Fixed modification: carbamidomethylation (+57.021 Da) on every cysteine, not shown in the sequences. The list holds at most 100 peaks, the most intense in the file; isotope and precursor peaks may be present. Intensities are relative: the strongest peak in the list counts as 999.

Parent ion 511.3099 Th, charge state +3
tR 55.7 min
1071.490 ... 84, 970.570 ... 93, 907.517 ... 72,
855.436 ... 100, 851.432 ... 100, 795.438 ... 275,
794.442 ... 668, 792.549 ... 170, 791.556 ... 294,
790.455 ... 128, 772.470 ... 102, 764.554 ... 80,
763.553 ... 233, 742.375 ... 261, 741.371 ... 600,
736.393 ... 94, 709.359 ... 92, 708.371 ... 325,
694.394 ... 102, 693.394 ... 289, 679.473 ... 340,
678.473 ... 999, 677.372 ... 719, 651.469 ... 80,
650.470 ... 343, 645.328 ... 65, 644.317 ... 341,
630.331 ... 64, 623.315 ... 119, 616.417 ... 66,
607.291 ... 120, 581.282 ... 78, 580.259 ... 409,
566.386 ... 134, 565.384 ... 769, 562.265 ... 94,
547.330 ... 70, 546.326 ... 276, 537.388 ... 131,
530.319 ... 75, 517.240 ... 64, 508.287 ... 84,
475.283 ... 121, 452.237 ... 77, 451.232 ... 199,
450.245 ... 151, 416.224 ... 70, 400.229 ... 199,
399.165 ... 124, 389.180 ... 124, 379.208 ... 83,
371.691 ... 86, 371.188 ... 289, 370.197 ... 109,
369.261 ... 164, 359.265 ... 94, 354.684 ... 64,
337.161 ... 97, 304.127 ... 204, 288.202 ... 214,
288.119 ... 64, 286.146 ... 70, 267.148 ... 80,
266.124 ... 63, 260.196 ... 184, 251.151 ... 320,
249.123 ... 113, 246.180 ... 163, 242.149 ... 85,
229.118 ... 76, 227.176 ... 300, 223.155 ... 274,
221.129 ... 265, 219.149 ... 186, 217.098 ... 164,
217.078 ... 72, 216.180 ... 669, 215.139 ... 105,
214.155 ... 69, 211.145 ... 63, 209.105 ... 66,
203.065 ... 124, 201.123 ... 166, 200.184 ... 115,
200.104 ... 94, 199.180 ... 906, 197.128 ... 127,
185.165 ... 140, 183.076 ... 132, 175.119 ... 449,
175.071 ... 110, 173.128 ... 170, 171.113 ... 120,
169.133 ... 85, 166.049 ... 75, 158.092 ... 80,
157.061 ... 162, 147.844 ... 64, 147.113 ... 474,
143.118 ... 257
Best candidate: RVLPVILPPM[Oxidation]PQR
Confidence: almost certain, 99%
PTMs: oxidation on M10; Calculated monoisotopic mass: 1530.9068 Da; Intensity explained: 35%; From protein: Lutropin subunit beta (LHB, P04651); Species: Bos taurus; Neutral mass: 1530.908 Da; Order taken from the database: R1-L3, P4-V5, P9-M10, P11-Q12
What each peak is:
y1-NH3+ 158.092
y1+ 175.119
b3+ 369.261
y6++ 371.188
y6++ 13C 371.691
y3+ 400.229
a5+ 537.388
b5+ 565.384
b5+ 13C 566.386
y5+ 644.317
a6+ 650.470
a6+ 13C 651.469
y6-CH4SO+ 677.372
b6+ 678.473
b6+ 13C 679.473
y6+ 741.371
y6+ 13C 742.375
a7+ 763.553
a7+ 13C 764.554
y7-CH4SO+ 790.455
b7+ 791.556
Likely also present: LLTFASQLK (2+, m/z 510.81): y1+ 147.113, b2+ 227.176, y2+ 260.196, y4+ 475.283, b5+ 546.326, y6+ 693.394, y7+ 794.442

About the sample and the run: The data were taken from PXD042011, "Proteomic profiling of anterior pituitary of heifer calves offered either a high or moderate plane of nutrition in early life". Species sampled: Bos taurus. Protease used: trypsin. The measurements used Q Exactive HF as the mass spectrometer and HCD for fragmentation.